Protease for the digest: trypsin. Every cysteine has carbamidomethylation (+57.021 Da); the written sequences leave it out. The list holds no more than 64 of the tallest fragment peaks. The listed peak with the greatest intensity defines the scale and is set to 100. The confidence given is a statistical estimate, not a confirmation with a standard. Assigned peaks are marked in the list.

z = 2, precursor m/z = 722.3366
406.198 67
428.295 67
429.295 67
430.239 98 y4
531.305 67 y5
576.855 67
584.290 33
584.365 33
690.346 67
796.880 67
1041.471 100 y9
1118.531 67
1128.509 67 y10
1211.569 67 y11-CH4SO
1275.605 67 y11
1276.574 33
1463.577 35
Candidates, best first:
#1 APM[Oxidation]SFFDTTPTGR, 90%
Modified residues: oxidation on M3
Theoretical neutral mass: 1442.6500 Da
Precursor mass error: +6.0 ppm
Intensity explained: 44%
Backbone bonds with an ion: 5 of 12
Precursor neutral mass: 1442.659 Da
Residues whose order the peaks leave open: A1-P2, F5-T8, P10-R13